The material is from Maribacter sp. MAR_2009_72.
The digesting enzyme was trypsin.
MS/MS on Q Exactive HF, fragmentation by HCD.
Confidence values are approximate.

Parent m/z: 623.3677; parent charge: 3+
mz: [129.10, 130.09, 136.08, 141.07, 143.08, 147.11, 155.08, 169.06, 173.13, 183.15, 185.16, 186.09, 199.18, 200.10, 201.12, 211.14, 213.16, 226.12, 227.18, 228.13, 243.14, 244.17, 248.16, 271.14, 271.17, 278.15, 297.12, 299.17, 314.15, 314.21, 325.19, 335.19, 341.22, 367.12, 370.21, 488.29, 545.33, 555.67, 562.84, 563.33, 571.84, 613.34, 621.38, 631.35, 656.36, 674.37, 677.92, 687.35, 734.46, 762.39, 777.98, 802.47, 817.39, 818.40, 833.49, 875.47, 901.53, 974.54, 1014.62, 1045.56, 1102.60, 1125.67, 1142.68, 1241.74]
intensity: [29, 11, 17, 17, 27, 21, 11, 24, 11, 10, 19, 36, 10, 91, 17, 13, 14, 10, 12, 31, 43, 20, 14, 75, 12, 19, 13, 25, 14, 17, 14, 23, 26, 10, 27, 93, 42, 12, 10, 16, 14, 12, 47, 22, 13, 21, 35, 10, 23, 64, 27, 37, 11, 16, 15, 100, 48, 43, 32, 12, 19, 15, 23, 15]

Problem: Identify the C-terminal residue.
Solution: Lysine, i.e. K.

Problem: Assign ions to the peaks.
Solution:
ion	m/z
y8	901.53
y11++	621.38
y5	545.33
y7	802.47
b2	186.09
y12++	677.92
y9	1014.62
y1-H2O	129.10
y14++	777.98
internal LVQ	341.22
b2-NH3	169.06
y10	1142.68
y13++	734.46
y3	335.19
y1	147.11
y6	674.37
internal SLL	314.21
y10-NH3++	563.33
y15-NH3++	833.49
y11	1241.74
y10++	571.84
y2	248.16
b3	314.15
b3-NH3	297.12
y6-H2O	656.36
y1-NH3	130.09
y10-H2O++	562.84

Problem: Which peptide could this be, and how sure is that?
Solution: ANQSLLVQIVKEPISTK
ID confidence: 0.99

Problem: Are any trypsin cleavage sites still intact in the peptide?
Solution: The count is 1, after K11.

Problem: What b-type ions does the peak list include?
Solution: b2 and b3.

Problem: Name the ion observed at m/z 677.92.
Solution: That peak, m/z 677.92, is y12++: the last 12 residues (LVQIVKEPISTK), charge 2+.